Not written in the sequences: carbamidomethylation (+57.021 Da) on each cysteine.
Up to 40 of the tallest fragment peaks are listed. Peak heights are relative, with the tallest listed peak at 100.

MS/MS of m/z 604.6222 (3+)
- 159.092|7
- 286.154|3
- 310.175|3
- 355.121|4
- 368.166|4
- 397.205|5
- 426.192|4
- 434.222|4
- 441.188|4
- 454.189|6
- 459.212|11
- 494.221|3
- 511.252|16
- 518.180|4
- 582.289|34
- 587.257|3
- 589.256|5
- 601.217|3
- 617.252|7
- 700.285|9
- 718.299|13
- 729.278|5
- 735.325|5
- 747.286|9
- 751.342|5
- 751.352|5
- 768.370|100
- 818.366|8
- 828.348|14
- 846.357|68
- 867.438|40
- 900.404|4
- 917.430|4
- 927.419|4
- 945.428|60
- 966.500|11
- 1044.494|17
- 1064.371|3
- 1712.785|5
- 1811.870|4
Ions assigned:
mz,ion
159.09,Imm-W
286.15,internal VW
310.18,y(2)
355.12,internal CGH
397.21,y(3)
426.19,a(4)
434.22,y(7)^2
454.19,b(4)
494.22,y(4)-NH3
511.25,y(4)
518.18,internal CGHY
582.29,y(5)
589.26,a(5)
617.25,b(5)
700.29,b(6)-H2O
718.30,b(6)
751.34,y(6)-NH3
768.37,y(6)
818.37,a(7)
828.35,b(7)-H2O
846.36,b(7)
867.44,y(7)
917.43,a(8)
927.42,b(8)-H2O
945.43,b(8)
966.50,y(8)
1044.49,b(9)
1712.79,y(14)
Best match: VCGHYTQVVWANSYK
Assignment confidence: confident
Other contenders: n/a
Chemical formula: C82H118N22O23S
Precursor neutral mass: 1810.845 Da
Order not shown by the fragments: C2-H4, Y14-K15

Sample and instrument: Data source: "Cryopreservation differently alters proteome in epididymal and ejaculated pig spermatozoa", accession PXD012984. The specimen is from Sus scrofa domesticus. The sample: material: spermatozoa. Digest: trypsin. The peptides were measured on TripleTOF 5600.